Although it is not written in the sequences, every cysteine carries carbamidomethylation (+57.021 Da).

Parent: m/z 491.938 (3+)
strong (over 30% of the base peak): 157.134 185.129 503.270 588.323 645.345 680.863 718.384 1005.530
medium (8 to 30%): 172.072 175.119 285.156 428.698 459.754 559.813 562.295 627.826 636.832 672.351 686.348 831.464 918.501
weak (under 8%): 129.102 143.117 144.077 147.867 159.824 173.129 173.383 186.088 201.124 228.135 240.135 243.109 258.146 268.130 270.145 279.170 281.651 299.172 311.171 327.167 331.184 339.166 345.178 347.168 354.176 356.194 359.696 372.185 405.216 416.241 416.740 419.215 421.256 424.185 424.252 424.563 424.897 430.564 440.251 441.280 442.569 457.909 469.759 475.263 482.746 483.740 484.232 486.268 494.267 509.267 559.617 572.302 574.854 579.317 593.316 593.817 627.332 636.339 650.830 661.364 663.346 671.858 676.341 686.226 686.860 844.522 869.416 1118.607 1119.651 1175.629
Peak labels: int. NG-28 144.077 | a2 157.134 | int. NG 172.072 | int. LS-28 173.129 | y1 175.119 | b2 185.129 | int. AN 186.088 | int. LS 201.124 | int. GLS-18 240.135 | int. ANG 243.109 | int. GLS 258.146 | y5(2+) 281.651 | int. NGL 285.156 | b3 299.172 | y6(2+) 331.184 | b4-17 339.166 | int. GLSS 345.178 | y3 347.168 | b4 356.194 | y7(2+) 359.696 | int. NGLS 372.185 | y8(2+) 416.241 | y8(2+) 13C 416.740 | y13(3+) 430.564 | y9(2+) 459.754 | y4 475.263 | prec-17(3+) 486.268 | y10-18(2+) 494.267 | y10(2+) 503.270 | y11(2+) 559.813 | y5 562.295 | y12-18(2+) 579.317 | y12(2+) 588.323 | y13-18(2+) 636.339 | y13-17(2+) 636.832 | y13(2+) 645.345 | y6 661.364 | y14-18(2+) 671.858 | y14-17(2+) 672.351 | y14(2+) 680.863 | y7 718.384 | y8 831.464 | y9 918.501 | y10 1005.530 | y11 1118.607 | y12 1175.629
Proposed peptide: LANGLSSLGVSKGDR
Reliability: very strong
Explained intensity: 84%; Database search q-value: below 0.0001; Species: Ferrimicrobium acidiphilum; Neutral mass: 1472.792 Da; Order not shown by the fragments: G13-D14

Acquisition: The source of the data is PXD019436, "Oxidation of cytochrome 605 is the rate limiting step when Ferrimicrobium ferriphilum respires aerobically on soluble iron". The sample was taken from Ferrimicrobium acidiphilum DSM 19497. Conditions of this sample: strain: DSM 19497; material: cells. Digestion enzyme: trypsin. Instrument = Orbitrap Fusion; fragmentation = HCD.